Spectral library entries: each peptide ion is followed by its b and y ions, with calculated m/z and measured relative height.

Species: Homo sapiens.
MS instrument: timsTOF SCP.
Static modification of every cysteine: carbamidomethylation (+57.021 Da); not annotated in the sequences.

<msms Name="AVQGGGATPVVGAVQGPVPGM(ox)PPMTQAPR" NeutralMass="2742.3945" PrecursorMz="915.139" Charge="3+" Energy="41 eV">
<mzs>299.171 343.209 356.193 400.708 413.214 449.234 470.236 471.267 522.752 541.273 572.315 599.789 642.321 649.323 697.850 726.360 739.373 790.390 800.408 838.442 897.461 937.510 1065.569 1198.571 1394.692</mzs>
<intensities>38 53 100 64 54 46 39 33 49 31 39 93 20 33 49 49 26 10 26 41 25 41 17 6 6</intensities>
<label>"b3" "y3" "b4" "y7²⁺" "b5" "y8²⁺" "b6" "y4" "y9²⁺" "b7" "y5" "y11²⁺" "b8" "y12²⁺" "y13²⁺" "y14²⁺" "b9" "y15²⁺" "y7" "b10" "y8" "b11" "b13" "y11" "y13"</label>
</msms>

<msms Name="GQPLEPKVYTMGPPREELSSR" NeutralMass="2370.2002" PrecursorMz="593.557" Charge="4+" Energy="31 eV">
<mzs>283.140 462.267 535.783 564.294 591.310 629.814 651.332 680.338 720.352 748.384 761.870 811.404 923.978 955.477 1070.559</mzs>
<intensities>33 26 35 100 41 36 24 61 40 28 43 6 92 21 43</intensities>
<label>"b3" "y4" "y9²⁺" "y10²⁺" "y5" "y11²⁺" "b12²⁺" "y12²⁺" "y6" "b14²⁺" "y13²⁺" "y14²⁺" "y16²⁺" "b17²⁺" "y9"</label>
</msms>

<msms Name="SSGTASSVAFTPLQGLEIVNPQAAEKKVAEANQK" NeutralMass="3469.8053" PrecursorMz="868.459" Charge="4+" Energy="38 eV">
<mzs>275.171 333.140 404.178 460.251 491.210 508.298 578.242 589.294 660.331 677.310 748.347 756.412 759.400 813.434 862.968 887.495 895.416 919.510 984.031 996.463 1133.114 1206.600 1288.706 1391.680</mzs>
<intensities>64 40 45 22 22 67 33 44 8 42 38 7 14 60 38 20 100 23 45 22 36 35 26 7</intensities>
<label>"y2" "b4" "b5" "y4" "b6" "y9²⁺" "b7" "y5" "y6" "b8" "b9" "y14²⁺" "y7" "y15²⁺" "y16²⁺" "y8" "b10" "y17²⁺" "y18²⁺" "b11" "y21²⁺" "b13" "y24²⁺" "b15"</label>
</msms>

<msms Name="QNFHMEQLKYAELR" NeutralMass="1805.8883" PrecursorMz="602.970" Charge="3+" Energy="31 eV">
<mzs>288.203 390.177 390.224 488.283 510.795 527.236 575.317 640.837 651.346 658.277 709.366 779.441 782.901 892.525 1028.462 1149.626</mzs>
<intensities>60 24 24 29 42 24 60 46 100 12 31 28 38 22 27 16</intensities>
<label>"y2" "b3" "y6²⁺" "y4" "y8²⁺" "b4" "y9²⁺" "y10²⁺" "y5" "b5" "y11²⁺" "y6" "y12²⁺" "y7" "b8" "y9"</label>
</msms>

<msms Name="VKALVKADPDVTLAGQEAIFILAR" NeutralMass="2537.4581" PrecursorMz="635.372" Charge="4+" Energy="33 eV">
<mzs>228.171 246.156 359.240 412.292 472.324 511.360 519.303 559.322 568.837 594.840 619.361 619.393 639.455 675.903 710.492 711.422 732.477 739.932 751.440 803.514 803.962 825.519 868.483 932.556 1037.599 1060.615 1117.636 1136.667</mzs>
<intensities>36 24 49 11 38 26 19 40 25 21 18 100 12 45 14 32 26 42 5 33 10 27 11 27 5 11 5 11</intensities>
<label>"b2" "y2" "y3" "b4" "y4" "b5" "b10²⁺" "y10²⁺" "b11²⁺" "y11²⁺" "b12²⁺" "y5" "b6" "b13²⁺" "b7" "b14²⁺" "y6" "b15²⁺" "y14²⁺" "y7" "b16²⁺" "b8" "b17²⁺" "y8" "b10" "y9" "y10" "b11"</label>
</msms>

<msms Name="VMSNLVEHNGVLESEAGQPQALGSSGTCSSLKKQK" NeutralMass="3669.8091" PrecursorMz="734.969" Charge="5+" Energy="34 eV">
<mzs>231.116 275.171 318.148 403.266 409.758 432.191 455.726 512.748 531.361 540.298 541.258 545.275 568.808 590.793 612.324 644.344 647.335 655.840 684.351 711.856 731.477 740.893 773.386 776.412 818.509 819.893 840.441 855.412 888.967 910.445 978.540 1024.488 1081.510 1081.547 1223.641</mzs>
<intensities>30 26 41 43 41 28 16 15 31 30 53 33 49 43 28 12 51 33 52 25 83 100 27 51 5 42 49 30 64 19 21 13 46 12 21</intensities>
<label>"b2" "y2" "b3" "y3" "y7²⁺" "b4" "b8²⁺" "b9²⁺" "y4" "y9²⁺" "b10²⁺" "b5" "y10²⁺" "b11²⁺" "y11²⁺" "b6" "b12²⁺" "y12²⁺" "y13²⁺" "b13²⁺" "y6" "y14²⁺" "b7" "y15²⁺" "y7" "b15²⁺" "y16²⁺" "b16²⁺" "y17²⁺" "b8" "y8" "b9" "b10" "y21²⁺" "y11"</label>
</msms>

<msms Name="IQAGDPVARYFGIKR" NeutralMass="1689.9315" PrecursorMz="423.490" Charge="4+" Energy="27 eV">
<mzs>242.150 392.229 473.319 505.798 555.333 603.859 620.388 689.883 725.402</mzs>
<intensities>59 68 65 81 100 65 66 95 73</intensities>
<label>"b2" "y6²⁺" "y4" "y8²⁺" "y9²⁺" "y10²⁺" "y5" "y12²⁺" "y13²⁺"</label>
</msms>

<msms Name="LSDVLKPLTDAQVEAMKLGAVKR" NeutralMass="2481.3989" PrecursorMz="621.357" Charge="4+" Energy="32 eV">
<mzs>316.150 386.264 402.282 415.219 451.784 473.319 487.302 528.303 530.341 541.808 551.824 601.358 643.425 665.387 690.890 700.906 753.451 758.419 771.520 856.450 902.560 914.011 967.582 973.598 1082.609 1102.640</mzs>
<intensities>33 42 13 44 30 32 60 25 16 34 45 37 36 18 28 100 40 22 51 50 41 64 29 5 29 14</intensities>
<label>"b3" "y7²⁺" "y3" "b4" "y8²⁺" "y4" "y9²⁺" "b5" "y5" "b10²⁺" "y10²⁺" "y11²⁺" "y6" "y12²⁺" "b13²⁺" "y13²⁺" "b7" "y14²⁺" "y7" "b16²⁺" "y8" "y17²⁺" "b9" "y9" "b10" "y10"</label>
</msms>

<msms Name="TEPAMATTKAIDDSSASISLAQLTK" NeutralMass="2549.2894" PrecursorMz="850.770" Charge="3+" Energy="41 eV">
<mzs>231.098 328.150 361.245 399.187 489.303 516.308 530.228 560.340 601.265 603.340 673.319 673.424 702.313 716.835 718.367 760.456 795.869 803.360 873.540 924.999 960.572 975.523 1002.492 1011.042 1031.609 1076.562 1112.080 1118.642 1205.674</mzs>
<intensities>7 43 43 51 24 37 36 62 28 36 43 44 34 32 30 100 26 41 27 57 32 32 38 52 14 25 20 17 16</intensities>
<label>"b2" "b3" "y3" "b4" "y4" "y10²⁺" "b5" "y5" "b6" "y12²⁺" "b13²⁺" "y6" "b7" "b14²⁺" "y14²⁺" "y7" "b16²⁺" "b8" "y8" "y18²⁺" "y9" "y19²⁺" "b10" "y20²⁺" "y10" "y21²⁺" "y22²⁺" "y11" "y12"</label>
</msms>

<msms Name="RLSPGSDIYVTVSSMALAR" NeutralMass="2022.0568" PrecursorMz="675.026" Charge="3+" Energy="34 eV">
<mzs>270.192 430.277 495.256 544.790 561.318 595.314 648.350 713.358 713.374 735.382 797.401 826.442 834.450 935.498 989.505 1197.630</mzs>
<intensities>57 39 86 48 57 51 100 85 54 57 23 49 44 62 9 31</intensities>
<label>"b2" "y4" "b9²⁺" "b10²⁺" "y5" "b11²⁺" "y6" "b7" "y13²⁺" "y7" "b15²⁺" "b8" "y8" "y9" "b9" "y11"</label>
</msms>

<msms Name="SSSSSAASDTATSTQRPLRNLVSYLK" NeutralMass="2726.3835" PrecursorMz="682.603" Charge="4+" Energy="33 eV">
<mzs>349.135 423.260 510.292 601.866 888.510 974.552 1032.066 1075.582 1111.100 1369.571</mzs>
<intensities>55 49 41 78 100 46 19 33 35 21</intensities>
<label>"b4" "y3" "y4" "y10²⁺" "y15²⁺" "y17²⁺" "y18²⁺" "y19²⁺" "y20²⁺" "b15"</label>
</msms>

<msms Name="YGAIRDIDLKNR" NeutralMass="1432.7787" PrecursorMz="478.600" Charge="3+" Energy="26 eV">
<mzs>265.674 289.162 379.730 417.257 452.730 515.294 530.341 571.836 630.341 635.865 645.368 676.341 758.452 873.479 904.452</mzs>
<intensities>87 7 50 78 47 94 32 41 100 22 43 50 18 33 7</intensities>
<label>"y4²⁺" "y2" "y6²⁺" "y3" "b8²⁺" "y8²⁺" "y4" "y9²⁺" "b11²⁺" "y11²⁺" "y5" "b6" "y6" "y7" "b8"</label>
</msms>

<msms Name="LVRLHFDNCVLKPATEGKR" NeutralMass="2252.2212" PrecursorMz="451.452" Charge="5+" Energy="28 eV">
<mzs>360.235 379.711 441.253 482.345 489.278 498.275 590.326 619.404 661.363 758.416 881.499</mzs>
<intensities>70 81 46 39 56 100 52 63 77 27 51</intensities>
<label>"y3" "y7²⁺" "b7²⁺" "b4" "y4" "b8²⁺" "y5" "b5" "y6" "y7" "b7"</label>
</msms>